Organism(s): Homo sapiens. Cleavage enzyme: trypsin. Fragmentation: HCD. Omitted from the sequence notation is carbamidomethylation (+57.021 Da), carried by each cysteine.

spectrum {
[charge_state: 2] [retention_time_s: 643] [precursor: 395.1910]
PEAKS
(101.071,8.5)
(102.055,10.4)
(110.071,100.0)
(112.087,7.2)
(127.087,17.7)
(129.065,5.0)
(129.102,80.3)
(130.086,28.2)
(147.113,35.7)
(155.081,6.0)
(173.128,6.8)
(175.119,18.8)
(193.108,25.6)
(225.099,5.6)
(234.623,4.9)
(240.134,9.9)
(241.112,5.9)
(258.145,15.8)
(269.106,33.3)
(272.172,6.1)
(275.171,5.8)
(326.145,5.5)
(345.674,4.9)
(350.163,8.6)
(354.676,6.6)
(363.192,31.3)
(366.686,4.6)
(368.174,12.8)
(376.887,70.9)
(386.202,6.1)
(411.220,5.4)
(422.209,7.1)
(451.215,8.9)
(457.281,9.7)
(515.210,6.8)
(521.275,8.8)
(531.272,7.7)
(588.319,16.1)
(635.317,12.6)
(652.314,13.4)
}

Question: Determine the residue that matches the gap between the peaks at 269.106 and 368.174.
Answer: The interval measures 99.068 and matches valine (V), residue mass 99.068.

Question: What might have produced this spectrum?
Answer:
  HMVM(+15.99)QK: 99%

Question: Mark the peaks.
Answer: immonium Q at 101.071 | immonium H at 110.071 | y1-H2O at 129.102 | y1-NH3 at 130.086 | y1 at 147.113 | a2 at 241.112 | y2-NH3 at 258.145 | b2 at 269.106 | y2 at 275.171 | b3-H2O at 350.163 | prec-CH4SO^2 at 363.192 | b3 at 368.174 | y3 at 422.209 | b4-CH4SO at 451.215 | b4 at 515.210 | y4 at 521.275 | y5-CH4SO at 588.319 | y5 at 652.314

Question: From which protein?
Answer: Poly(U)-binding-splicing factor PUF60 (PUF60, Q9UHX1), residues 449 to 454.

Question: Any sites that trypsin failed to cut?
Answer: There are none.

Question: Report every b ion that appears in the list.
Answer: b2, b3 and b4.